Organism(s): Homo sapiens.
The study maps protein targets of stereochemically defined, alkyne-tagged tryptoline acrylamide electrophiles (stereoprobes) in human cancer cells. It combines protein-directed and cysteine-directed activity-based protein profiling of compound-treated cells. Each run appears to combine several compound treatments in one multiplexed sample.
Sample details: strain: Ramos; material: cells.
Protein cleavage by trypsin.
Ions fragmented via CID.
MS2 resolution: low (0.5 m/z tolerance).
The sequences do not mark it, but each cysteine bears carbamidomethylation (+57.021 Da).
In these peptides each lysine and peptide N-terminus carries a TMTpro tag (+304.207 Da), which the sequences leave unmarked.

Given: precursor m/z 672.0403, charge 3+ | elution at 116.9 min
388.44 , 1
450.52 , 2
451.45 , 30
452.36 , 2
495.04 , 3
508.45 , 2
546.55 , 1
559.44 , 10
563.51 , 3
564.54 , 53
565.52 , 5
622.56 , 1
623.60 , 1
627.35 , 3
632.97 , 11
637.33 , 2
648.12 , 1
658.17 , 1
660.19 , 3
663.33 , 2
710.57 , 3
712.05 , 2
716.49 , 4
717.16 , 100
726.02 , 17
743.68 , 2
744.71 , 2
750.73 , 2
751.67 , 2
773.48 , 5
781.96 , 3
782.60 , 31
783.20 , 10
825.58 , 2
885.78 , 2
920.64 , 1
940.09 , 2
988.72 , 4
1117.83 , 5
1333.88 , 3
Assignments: [(451.45, "y1+"), (452.36, "y1+ M+1"), (495.04, "b5++"), (559.44, "b6++"), (564.54, "y2+"), (565.52, "y2+ M+1"), (632.97, "b7++"), (710.57, "b3+"), (717.16, "b9-H2O++"), (726.02, "b9++"), (773.48, "b10-H2O++"), (782.60, "b10++"), (825.58, "b4+"), (988.72, "b5+"), (1117.83, "b6+")]
Sequence: EYIDYEFSVLK
Match probability: 0.99
Calculated mass: 2013.0956 Da | Precursor mass error: +1.7 ppm | Matched intensity: 83% | Backbone bonds with an ion: 7 of 10 | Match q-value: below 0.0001 | Source protein: 5'-3' exoribonuclease 1 (XRN1, Q8IZH2) | Position in protein: 256-266 | Organism: Homo sapiens